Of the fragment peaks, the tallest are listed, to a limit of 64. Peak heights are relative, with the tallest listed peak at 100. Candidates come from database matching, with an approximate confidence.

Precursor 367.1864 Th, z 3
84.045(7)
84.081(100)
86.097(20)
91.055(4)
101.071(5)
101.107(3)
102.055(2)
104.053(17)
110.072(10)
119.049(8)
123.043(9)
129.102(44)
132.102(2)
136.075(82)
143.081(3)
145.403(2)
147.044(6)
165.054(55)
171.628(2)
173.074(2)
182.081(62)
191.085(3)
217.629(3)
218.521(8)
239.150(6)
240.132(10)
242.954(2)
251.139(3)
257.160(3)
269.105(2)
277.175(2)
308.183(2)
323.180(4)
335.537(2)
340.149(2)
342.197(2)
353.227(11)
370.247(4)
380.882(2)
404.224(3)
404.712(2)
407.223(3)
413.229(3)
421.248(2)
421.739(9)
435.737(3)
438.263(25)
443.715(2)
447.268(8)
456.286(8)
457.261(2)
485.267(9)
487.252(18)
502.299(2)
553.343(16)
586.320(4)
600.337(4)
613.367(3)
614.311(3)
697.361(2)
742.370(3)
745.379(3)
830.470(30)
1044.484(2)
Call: KQIDKSSMY (prob. 0.99)
Modified residues: none; Calculated mass: 1098.5379 Da; Mass error: -0.5 ppm; Bond coverage: 5 of 8; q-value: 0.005; Taxon: Homo sapiens; Precursor neutral mass: 1098.537 Da
Fragment annotation: y1 at 182.08, b2 at 257.16, b3 at 370.25, b4 at 485.27, b5 at 613.37, b2-H2O at 239.15, b2-NH3 at 240.13, a1 at 101.11, Q-NH3 immonium at 84.05, K-NH3 immonium at 84.08, L/I immonium at 86.10, Q immonium at 101.07, M immonium at 104.05, Y immonium at 136.08

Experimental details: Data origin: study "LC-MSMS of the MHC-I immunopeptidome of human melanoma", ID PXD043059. The sample was obtained from Homo sapiens. Sample details: extract: MHC class I immunoprecipitated peptides. Protease digestion: not performed. Acquired on orbitrap.